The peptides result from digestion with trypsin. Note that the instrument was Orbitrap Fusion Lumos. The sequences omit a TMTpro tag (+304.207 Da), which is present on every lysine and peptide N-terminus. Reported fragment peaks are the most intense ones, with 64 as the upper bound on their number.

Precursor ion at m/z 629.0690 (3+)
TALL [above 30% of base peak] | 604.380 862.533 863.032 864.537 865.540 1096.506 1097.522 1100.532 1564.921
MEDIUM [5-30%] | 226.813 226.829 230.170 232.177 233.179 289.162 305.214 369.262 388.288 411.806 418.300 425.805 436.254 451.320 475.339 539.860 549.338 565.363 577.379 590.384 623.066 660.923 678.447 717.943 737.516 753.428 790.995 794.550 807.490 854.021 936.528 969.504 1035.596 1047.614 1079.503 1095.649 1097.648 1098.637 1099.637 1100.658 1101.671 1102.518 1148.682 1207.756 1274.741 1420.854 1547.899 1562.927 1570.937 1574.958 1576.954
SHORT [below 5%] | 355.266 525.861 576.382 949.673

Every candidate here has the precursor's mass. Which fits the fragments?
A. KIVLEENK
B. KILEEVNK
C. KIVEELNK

C - KIVEELNK. Series b and y, matched ions: 12 for A, 9 for B and 17 for C.

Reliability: 99%
Peak assignments: 604.380 -> b5^2; 565.363 -> y2; 451.320 -> y1; 539.860 -> b4^2; 678.447 -> y3; 425.805 -> b2^2; 305.214 -> whole tag; 936.528 -> y5; 369.262 -> b1^2; 807.490 -> y4; 475.339 -> b3^2; 1035.596 -> y6; 660.923 -> b6^2; 1148.682 -> y7; 717.943 -> b7^2; 1207.756 -> b5; 737.516 -> b1; 623.066 -> p-18^3; 949.673 -> b3